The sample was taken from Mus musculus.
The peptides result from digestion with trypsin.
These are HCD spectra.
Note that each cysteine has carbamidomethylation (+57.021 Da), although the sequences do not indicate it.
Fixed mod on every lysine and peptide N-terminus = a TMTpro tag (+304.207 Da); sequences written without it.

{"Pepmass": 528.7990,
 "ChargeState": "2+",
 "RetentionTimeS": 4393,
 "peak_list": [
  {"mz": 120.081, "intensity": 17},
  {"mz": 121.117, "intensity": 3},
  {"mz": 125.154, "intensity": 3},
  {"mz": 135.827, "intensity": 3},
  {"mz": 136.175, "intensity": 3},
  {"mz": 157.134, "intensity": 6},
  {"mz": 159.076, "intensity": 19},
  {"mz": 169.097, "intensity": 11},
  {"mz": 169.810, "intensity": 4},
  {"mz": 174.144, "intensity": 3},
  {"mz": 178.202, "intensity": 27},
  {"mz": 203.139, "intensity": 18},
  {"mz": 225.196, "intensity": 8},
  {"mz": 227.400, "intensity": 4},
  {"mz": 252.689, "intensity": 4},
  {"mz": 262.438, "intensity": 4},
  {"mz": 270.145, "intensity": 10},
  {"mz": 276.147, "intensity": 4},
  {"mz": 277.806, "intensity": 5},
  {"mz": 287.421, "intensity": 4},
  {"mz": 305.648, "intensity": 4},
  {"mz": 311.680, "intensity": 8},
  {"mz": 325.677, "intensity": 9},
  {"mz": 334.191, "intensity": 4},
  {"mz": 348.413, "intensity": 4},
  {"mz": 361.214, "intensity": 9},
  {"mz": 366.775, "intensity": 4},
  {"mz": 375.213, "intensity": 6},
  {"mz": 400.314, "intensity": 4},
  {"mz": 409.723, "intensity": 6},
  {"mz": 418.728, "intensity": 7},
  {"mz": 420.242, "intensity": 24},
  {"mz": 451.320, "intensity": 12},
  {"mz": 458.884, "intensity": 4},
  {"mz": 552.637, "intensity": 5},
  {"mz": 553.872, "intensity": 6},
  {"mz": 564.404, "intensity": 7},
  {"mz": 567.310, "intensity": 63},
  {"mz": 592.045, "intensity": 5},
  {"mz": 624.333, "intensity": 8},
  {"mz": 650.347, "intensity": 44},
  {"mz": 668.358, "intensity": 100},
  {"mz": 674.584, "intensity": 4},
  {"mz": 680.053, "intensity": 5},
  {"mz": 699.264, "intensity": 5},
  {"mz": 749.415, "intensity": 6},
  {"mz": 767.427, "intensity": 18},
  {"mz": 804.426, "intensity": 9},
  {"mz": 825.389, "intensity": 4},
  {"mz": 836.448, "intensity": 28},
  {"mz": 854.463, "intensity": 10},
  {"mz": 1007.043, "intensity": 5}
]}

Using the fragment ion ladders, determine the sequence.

The precursor m/z of 528.7990 at charge 2+ translates to a neutral mass of 1055.583 Da.

b series, N-terminal residue first, counted from a proton (1.007):
b1 420.242: +419.235 = D with the terminal +304.21
b2 567.310: +147.068 = F
b3 668.358: +101.048 = T
b4 767.427: +99.069 = V
b5 854.463: +87.036 = S
MH+ minus water minus the last b ion: 184.12 = a gap (could be A + L/I, in either order)

Combined: DFTVS<gap 184.12>. These steps give only the mass of each gap.

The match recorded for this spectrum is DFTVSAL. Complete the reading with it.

184.12 = AL (calculated 184.121)
The peptide's calculated mass is 1055.582 Da.

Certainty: 95%
Peaks accounted for: 120.081 = imm. F | 159.076 = internal SA | 203.139 = y2 | 420.242 = b1 | 567.310 = b2 | 650.347 = b3-H2O | 668.358 = b3 | 749.415 = b4-H2O | 767.427 = b4 | 836.448 = b5-H2O | 854.463 = b5